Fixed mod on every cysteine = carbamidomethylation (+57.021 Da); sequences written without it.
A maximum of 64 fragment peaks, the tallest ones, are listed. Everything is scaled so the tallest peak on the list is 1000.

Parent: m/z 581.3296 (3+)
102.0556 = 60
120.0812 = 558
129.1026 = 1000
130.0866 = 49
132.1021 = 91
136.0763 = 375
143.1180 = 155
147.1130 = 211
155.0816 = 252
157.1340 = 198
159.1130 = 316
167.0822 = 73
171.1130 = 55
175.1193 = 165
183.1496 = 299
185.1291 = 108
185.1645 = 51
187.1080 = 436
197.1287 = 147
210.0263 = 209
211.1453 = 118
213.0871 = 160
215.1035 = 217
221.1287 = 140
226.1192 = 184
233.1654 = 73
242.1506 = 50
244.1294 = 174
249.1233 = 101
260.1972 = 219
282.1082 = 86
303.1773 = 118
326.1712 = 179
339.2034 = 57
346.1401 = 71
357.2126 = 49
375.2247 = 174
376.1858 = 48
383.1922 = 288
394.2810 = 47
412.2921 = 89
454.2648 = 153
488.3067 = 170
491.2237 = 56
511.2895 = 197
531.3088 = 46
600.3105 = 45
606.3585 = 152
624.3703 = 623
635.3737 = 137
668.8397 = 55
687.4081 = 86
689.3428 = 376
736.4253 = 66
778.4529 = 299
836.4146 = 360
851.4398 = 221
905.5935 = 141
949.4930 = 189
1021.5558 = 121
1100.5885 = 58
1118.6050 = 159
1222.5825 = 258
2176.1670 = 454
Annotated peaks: 132.1021 y1 +L | 260.1972 y2 +K | 375.2247 y3 +D | 488.3067 y4 +L | 635.3737 y5 +F | 736.4253 y6 +T | 851.4398 y7 +D | 1021.5558 y9 +GL | 1118.6050 y10 +P | 171.1130 b2 +GL | 511.2895 b5 +KPD | 624.3703 b6 +I | 778.4529 b8 +PG | 357.2126 y3-H2O | 1100.5885 y10-H2O | 606.3585 b6-H2O | 143.1180 a2 | 326.1712 internal PDI | 376.1858 internal FLD | 383.1922 internal DIPG | 454.2648 internal LKPD | 120.0812 imm. F
Best match: GLKPDIPGLDTFLDKL (almost certain)
Modified residues: none
Elemental formula: C81H132N18O24
Calculated monoisotopic mass: 1740.9662 Da
Mass error: +0.4 ppm
Explained intensity: 35%
Cleavages seen: 12 of 15

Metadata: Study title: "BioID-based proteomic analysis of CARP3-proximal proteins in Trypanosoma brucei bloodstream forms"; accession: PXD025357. The sample material stems from Trypanosoma brucei. Conditions of this sample: material: cells; time: bloodstream form. The protein sample was treated with trypsin for digestion. Run on Q Exactive. Multiply charged fragments may be listed at their singly charged m/z, since the data were charge-deconvoluted.